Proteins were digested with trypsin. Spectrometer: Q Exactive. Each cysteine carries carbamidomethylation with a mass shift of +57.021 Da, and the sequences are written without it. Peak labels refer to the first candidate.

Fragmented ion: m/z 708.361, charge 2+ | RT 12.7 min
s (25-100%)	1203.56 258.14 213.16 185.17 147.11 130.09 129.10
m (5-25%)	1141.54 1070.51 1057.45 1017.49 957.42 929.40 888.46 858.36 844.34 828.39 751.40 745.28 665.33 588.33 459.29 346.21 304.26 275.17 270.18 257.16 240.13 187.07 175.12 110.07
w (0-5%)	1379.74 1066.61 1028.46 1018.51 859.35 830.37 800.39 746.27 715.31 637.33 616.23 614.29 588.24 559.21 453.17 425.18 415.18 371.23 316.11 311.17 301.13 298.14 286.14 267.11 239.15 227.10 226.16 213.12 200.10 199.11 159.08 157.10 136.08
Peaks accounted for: 147.11 is y1, 275.17 is y2, 346.21 is y3, 459.29 is y4, 588.33 is y5, 751.40 is y6, 888.46 is y7, 1017.49 is y8, 1203.56 is y10, 213.16 is b2, 270.18 is b3, 665.33 is b6, 828.39 is b7, 957.42 is b8, 1070.51 is b9, 1141.54 is b10, 129.10 is y1-H2O, 130.09 is y1-NH3, 257.16 is y2-H2O, 258.14 is y2-NH3, 185.17 is a2, 637.33 is a6, 800.39 is a7, 157.10 is internal-VG, 159.08 is internal-GE-CO, 187.07 is internal-GE, 200.10 is internal-AQ, 267.11 is internal-EH, 286.14 is internal-VGE, 301.13 is internal-HY, 316.11 is internal-GEE, 415.18 is internal-VGEE, 453.17 is internal-GEEH, 559.21 is internal-EEHY, 110.07 is immonium H, 136.08 is immonium Y
Leading candidate: IVGEEHYEIAQK
Estimated confidence: 0.99
Chemical formula: C63H98N16O21 | Bonds covered: 10 of 11 | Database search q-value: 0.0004 | Protein: ATP synthase subunit beta, chloroplastic (atpB, A0A0G2QXY4) | Position in protein: 379-390 | Observed mass: 1414.707 Da | Order not fixed by the main ion series: I1-V2